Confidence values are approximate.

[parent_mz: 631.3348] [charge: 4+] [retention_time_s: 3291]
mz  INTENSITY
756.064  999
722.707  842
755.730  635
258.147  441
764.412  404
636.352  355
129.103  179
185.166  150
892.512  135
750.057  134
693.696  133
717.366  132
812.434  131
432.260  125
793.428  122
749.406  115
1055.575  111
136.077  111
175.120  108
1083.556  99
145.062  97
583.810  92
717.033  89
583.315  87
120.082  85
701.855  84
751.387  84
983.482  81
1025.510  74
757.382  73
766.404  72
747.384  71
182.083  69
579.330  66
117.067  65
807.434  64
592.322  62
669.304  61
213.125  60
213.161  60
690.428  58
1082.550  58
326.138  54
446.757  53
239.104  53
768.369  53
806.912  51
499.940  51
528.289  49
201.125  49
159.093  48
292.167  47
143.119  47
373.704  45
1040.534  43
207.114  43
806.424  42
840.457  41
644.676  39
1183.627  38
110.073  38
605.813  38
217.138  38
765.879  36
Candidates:
#1 SGLVSFYRDWKQYKQGFGSIR - 0.99
Calculated monoisotopic mass: 2521.2866 Da
Mass error: +9.3 ppm
Protein: Angiopoietin-related protein 7 (ANGPTL7, O43827)
Position in protein: 179-199
Taxon: Homo sapiens
Neutral mass: 2521.310 Da
Assignments: 117.067 = a_2; 120.082 = immonium F; 136.077 = immonium Y; 145.062 = b_2; 159.093 = immonium W; 175.120 = y_1; 185.166 = int(LV-CO); 201.125 = int(SI); 213.161 = int(LV); 258.147 = b_3; 292.167 = int(YK); 373.704 = y_7-H2O 2+; 432.260 = y_4; 446.757 = y_8 2+; 499.940 = y_12 3+; 528.289 = y_9 2+; 579.330 = y_5; 583.315 = y_10-H2O 2+; 583.810 = y_10-NH3 2+; 592.322 = y_10 2+; 636.352 = y_6; 644.676 = y_15 3+; 693.696 = y_16 3+; 722.707 = y_17 3+; 747.384 = y_7-NH3; 749.406 = y_12 2+; 755.730 = y_18 3+; 756.064 = y_18 3+ iso1; 764.412 = y_7; 793.428 = y_19 3+; 812.434 = y_20 3+; 892.512 = y_8; 1025.510 = b_9; 1055.575 = y_9; 1083.556 = y_17 2+; 1183.627 = y_10

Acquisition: Sample from Homo sapiens. The proteins had been digested by trypsin. Fragmentation | HCD.